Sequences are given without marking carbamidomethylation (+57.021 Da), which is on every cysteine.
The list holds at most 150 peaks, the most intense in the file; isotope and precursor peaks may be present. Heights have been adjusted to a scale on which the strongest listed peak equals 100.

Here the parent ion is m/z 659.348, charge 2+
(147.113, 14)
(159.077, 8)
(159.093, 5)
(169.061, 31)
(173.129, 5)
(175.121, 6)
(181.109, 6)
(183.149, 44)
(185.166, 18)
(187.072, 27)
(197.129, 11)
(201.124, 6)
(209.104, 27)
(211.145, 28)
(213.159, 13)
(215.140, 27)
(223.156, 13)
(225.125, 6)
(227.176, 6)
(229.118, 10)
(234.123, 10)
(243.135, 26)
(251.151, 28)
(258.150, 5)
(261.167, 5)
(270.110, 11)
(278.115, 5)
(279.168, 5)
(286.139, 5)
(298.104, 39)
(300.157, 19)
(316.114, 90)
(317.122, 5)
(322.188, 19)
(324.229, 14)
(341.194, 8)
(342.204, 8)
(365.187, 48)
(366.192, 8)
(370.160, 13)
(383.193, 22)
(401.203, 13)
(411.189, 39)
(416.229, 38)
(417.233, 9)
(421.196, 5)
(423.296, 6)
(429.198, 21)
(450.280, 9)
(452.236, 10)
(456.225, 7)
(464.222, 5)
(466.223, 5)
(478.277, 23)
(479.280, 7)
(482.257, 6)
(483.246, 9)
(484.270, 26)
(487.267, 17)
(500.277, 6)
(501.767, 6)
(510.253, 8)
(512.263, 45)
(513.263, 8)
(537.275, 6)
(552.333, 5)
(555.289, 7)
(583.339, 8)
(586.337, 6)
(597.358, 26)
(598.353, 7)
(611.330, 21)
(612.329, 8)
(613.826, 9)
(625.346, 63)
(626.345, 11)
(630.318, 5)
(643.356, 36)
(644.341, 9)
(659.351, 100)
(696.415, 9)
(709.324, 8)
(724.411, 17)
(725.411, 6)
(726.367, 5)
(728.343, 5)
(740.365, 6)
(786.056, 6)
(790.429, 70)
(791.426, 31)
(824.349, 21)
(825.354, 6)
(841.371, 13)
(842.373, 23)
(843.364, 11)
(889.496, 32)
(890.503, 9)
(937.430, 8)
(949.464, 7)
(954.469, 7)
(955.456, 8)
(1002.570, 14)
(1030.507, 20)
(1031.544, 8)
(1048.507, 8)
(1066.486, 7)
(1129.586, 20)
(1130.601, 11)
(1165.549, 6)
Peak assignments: 279.168 y2, 416.229 y3, 487.267 y4, 586.337 y5, 643.356 y6, 322.188 y6^2, 790.429 y7, 889.496 y8, 1002.570 y9, 187.072 b2, 316.114 b3, 429.198 b4, 169.061 b2-H2O, 298.104 b3-H2O, 411.189 b4-H2O, 510.253 b5-H2O, 159.077 a2, 401.203 a4, 659.351 p^2, 300.157 internal GEL, 342.204 internal ELV, 417.233 y3 M+1, 791.426 y7 M+1, 890.503 y8 M+1
Possible peptides:
1. EGELVFGVAHIF (almost certain, 99%)
Bond coverage: 9 of 11 | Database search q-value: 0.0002 | Residues whose order the peaks leave open: E1-G2, I11-F12

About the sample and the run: Conditions of this sample: organism: Plasmodium falciparum; strain: NF54; extract: streptavidin pull-down of biotinylated proteins; method: nanoLC-MS/MS Orbitrap Exploris 480 DDA positive mode. The protease here was trypsin. The method of fragmentation was HCD.